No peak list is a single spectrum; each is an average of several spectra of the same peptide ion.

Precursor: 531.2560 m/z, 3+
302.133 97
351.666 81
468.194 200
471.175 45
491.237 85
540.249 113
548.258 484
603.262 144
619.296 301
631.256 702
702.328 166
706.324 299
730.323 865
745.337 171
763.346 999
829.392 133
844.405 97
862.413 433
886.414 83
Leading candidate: LHGC(+57.02)YVVGSAGTDQK (99%)
Calculated monoisotopic mass: 1590.7460 Da; Share of listed intensity explained: 94%; Cleavages seen: 8 of 14; Order not shown by the fragments: L1-C4, T12-K15
Fragment matches: 763.346 -> y8, 730.323 -> b6, 631.256 -> b5, 548.258 -> y5, 862.413 -> y9, 619.296 -> y6, 706.324 -> y7, 468.194 -> b4, 745.337 -> y8-18, 702.328 -> a6, 603.262 -> a5, 829.392 -> b7, 844.405 -> y9-18, 491.237 -> y4, 886.414 -> b8

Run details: Derived from Zea mays. How were the ions fragmented? By CID.